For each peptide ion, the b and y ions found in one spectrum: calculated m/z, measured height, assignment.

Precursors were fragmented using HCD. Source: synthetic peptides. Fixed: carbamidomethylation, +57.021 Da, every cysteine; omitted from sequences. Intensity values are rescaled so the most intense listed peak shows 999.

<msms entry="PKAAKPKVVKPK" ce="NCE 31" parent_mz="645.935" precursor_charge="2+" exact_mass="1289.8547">
<masses>1065.714 1047.704 994.677 923.640 919.609 820.540 795.545 597.408 533.361 524.355 496.324 372.261 368.229 297.192 244.166 226.155 147.113</masses>
<heights>340 619 160 110 260 120 629 260 310 130 360 170 220 170 999 589 140</heights>
<assignment>"y10" "b10" "y9" "y8" "b9" "b8" "y7" "y11^2" "y10^2" "b10^2" "b5" "y3" "b4" "b3" "y2" "b2" "y1"</assignment>
</msms>

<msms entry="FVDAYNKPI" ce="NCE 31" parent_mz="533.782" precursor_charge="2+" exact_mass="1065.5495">
<masses>919.488 838.409 820.420 705.393 634.356 471.293 433.208 362.171 357.250 247.144 229.155 132.102</masses>
<heights>120 90 999 200 180 120 70 360 140 559 679 50</heights>
<assignment>"y8" "b7" "y7" "y6" "y5" "y4" "b4" "b3" "y3" "b2" "y2" "y1"</assignment>
</msms>

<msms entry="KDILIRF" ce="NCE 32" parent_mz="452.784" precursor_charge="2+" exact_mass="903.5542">
<masses>776.466 661.440 583.381 548.355 470.297 435.271 370.245 357.213 322.187 244.129 166.086</masses>
<heights>999 519 10 310 20 140 20 40 50 80 150</heights>
<assignment>"y6" "y5" "b5" "y4" "b4" "y3" "b6^2" "b3" "y2" "b2" "y1"</assignment>
</msms>

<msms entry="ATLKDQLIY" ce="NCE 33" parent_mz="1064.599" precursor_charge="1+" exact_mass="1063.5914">
<masses>892.514 883.525 779.430 770.441 657.357 536.308 529.298 414.271 295.165 286.176 173.092</masses>
<heights>70 470 150 999 769 30 799 160 20 50 90</heights>
<assignment>"y7" "b8" "y6" "b7" "b6" "y4" "b5" "b4" "y2" "b3" "b2"</assignment>
</msms>

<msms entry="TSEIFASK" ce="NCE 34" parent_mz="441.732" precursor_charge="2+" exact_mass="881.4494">
<masses>781.409 694.377 565.334 452.250 431.214 391.208 318.130 305.182 234.145 226.629 189.087 147.113</masses>
<heights>390 539 549 999 30 30 100 749 819 20 500 330</heights>
<assignment>"y7" "y6" "y5" "y4" "b4" "y7^2" "b3" "y3" "y2" "y4^2" "b2" "y1"</assignment>
</msms>

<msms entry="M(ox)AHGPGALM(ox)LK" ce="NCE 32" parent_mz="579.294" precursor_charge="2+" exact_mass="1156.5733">
<masses>1011.475 939.508 898.391 802.449 751.356 745.428 648.375 638.271 520.316 505.776 470.258 449.699 413.160 407.232 376.181 356.139 260.197 219.080 147.113</masses>
<heights>40 130 100 539 170 330 40 100 40 110 999 80 150 70 70 280 150 50 200</heights>
<assignment>"b10" "y9" "b9" "y8" "b8" "y7" "y6" "b7" "y4" "y10^2" "y9^2" "b9^2" "b4" "y3" "b8^2" "b3" "y2" "b2" "y1"</assignment>
</msms>